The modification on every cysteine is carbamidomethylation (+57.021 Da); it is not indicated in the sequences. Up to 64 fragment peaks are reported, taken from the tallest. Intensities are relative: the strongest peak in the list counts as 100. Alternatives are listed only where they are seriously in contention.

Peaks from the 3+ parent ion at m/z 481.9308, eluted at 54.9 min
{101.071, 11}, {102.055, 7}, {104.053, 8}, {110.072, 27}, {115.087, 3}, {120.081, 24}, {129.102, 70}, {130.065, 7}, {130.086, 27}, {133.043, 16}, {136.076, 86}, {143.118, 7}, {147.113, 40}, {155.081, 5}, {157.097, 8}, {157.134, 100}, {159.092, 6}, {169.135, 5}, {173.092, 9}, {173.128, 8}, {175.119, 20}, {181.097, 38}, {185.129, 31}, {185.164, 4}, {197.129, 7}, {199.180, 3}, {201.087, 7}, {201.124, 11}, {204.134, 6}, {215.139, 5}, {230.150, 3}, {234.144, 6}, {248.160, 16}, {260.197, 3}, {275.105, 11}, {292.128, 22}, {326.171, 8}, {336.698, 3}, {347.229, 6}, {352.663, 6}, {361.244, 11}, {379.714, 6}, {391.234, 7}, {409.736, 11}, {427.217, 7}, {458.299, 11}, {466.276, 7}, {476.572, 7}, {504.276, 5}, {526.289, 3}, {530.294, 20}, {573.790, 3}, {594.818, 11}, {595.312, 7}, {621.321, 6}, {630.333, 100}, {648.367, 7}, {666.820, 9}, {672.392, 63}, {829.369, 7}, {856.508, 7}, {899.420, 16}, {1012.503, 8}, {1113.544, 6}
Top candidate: AIAEAGLRGEDLTK
P(correct): 90%
PTMs: none | Intensity explained: 42% | Bond coverage: 6 of 13 | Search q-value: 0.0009 | Organism: Nematostella vectensis | Observed mass: 1442.771 Da
Labelled peaks: 102.055 is immonium E; 129.102 is y1-18; 130.086 is y1-17; 147.113 is y1; 157.134 is a2; 185.129 is b2; 230.150 is y2-18; 248.160 is y2; 361.244 is y3; 530.294 is y10(2+); 594.818 is y11(2+); 630.333 is y12(2+)

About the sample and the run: The specimen is from Nematostella vectensis. Digestion was done with trypsin. Setup: Q Exactive, HCD.